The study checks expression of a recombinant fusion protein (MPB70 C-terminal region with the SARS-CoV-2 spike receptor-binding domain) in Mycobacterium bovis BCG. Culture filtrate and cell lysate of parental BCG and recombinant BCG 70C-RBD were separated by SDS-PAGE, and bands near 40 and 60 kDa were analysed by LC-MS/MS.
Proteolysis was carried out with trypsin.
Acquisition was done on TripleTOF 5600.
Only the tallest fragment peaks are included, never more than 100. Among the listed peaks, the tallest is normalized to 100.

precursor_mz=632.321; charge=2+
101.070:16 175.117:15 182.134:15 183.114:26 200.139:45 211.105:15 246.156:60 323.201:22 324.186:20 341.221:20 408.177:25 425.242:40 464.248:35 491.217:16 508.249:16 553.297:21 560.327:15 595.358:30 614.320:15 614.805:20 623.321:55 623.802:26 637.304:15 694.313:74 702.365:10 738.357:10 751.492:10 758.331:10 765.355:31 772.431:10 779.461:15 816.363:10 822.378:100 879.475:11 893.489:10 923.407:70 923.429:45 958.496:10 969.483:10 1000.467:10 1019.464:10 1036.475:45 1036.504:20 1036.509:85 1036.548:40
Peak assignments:
175.117  y1+
246.156  y2+
508.249  y4+
637.304  y5+
694.313  y6+
765.355  y7+
822.378  y8+
923.429  y9+
1036.504  y10+
341.221  b3+
491.217  y4-NH3+
1019.464  y10-NH3+
211.105  b2-NH3+
324.186  b3-NH3+
425.242  b4-NH3+
553.297  b6-NH3+
1000.467  b10-H2O+
101.070  a1+
200.139  a2+
623.321  precursor-H2O++
623.802  precursor-NH3++
Peptide call: QVLTGAGEFDAR
ID confidence: confident
Elemental formula: C54H86N16O19; Monoisotopic mass: 1262.6255 Da; Stretches of unproven order: Q1-V2, F9-D10